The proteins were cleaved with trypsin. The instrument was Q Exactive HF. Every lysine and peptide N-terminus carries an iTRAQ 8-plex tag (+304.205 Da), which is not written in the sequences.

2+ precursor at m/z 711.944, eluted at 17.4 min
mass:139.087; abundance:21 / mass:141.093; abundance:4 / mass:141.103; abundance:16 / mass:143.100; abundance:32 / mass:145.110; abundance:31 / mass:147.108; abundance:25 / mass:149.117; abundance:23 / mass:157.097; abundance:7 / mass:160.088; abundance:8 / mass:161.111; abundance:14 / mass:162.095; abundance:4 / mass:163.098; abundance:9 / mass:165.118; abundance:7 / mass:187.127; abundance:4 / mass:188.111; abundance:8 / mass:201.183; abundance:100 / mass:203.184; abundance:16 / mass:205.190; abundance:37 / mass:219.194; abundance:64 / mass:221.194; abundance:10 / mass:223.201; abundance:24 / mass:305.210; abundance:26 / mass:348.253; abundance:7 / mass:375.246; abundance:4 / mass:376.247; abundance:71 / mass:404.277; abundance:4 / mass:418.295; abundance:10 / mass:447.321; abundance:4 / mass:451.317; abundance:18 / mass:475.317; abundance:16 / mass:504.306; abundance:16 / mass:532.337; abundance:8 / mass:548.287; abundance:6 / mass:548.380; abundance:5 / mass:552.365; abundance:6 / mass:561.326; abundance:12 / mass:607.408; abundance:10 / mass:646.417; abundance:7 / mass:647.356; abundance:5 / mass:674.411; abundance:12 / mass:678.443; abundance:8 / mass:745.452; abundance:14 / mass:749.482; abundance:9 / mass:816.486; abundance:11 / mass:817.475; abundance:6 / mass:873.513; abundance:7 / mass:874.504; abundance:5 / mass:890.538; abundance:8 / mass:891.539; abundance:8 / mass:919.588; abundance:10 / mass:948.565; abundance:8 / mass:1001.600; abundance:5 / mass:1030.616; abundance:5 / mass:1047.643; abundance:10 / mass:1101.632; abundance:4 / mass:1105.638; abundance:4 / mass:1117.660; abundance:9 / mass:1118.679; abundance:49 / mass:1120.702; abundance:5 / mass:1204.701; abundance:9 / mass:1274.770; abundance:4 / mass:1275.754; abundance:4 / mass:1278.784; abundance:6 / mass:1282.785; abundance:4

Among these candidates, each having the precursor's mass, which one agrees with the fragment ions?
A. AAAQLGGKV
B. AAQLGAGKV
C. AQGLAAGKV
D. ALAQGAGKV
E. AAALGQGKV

C, namely AQGLAAGKV. Per candidate, the matched b and y ions number 5 for A, 7 for B, 13 for C, 7 for D and 5 for E.

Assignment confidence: secure, 99%
Labelled peaks: cleaved tag = 305.210 | a1 = 348.253 | y5²⁺ = 375.246 | b1 = 376.247 | b2 = 504.306 | b3 = 561.326 | y3 = 607.408 | a4 = 646.417 | b4 = 674.411 | y4 = 678.443 | b5 = 745.452 | y5 = 749.482 | b6 = 816.486 | b7 = 873.513 | y7 = 919.588 | y8-NH3 = 1030.616 | y8 = 1047.643